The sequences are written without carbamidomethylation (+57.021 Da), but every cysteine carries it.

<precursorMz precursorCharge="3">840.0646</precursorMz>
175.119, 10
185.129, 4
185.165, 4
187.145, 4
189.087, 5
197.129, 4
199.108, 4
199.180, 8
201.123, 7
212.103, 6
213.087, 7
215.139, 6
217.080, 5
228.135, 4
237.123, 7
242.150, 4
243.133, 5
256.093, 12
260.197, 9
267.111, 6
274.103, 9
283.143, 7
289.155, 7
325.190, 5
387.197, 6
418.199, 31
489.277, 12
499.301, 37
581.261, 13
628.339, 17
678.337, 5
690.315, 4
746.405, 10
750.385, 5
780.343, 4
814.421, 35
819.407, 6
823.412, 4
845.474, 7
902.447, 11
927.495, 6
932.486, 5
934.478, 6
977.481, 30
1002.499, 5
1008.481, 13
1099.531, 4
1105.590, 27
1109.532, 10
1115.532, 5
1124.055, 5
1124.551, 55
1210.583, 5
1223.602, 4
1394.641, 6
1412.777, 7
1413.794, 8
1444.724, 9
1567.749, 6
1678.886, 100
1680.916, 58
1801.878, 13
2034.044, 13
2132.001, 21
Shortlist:
- GSELESNPHACLVFYWEPLNR - confident
Share of listed intensity explained: 34%; Measured neutral mass: 2517.172 Da; Residues whose order the peaks leave open: G1-E3, E5-N7, P8-H9, A10-L12, P18-L19
Peak identities: 175.119: y1, 256.093: b3-18, 274.103: b3, 499.301: y4, 628.339: y5, 678.337: int PHACLV, 814.421: y6, 977.481: y7, 1115.532: b19^2+, 1124.551: y8, 1223.602: y9, 1394.641: b13, 1567.749: y12, 1801.878: y14, 2132.001: y17

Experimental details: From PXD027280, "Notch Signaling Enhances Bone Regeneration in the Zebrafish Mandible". Sample from Danio rerio. Sample conditions: material: regenerating mandible tissue. The digesting enzyme was trypsin. MS/MS acquired on Q Exactive HF. Fragments with a clear isotope pattern were recalculated as singly charged ions.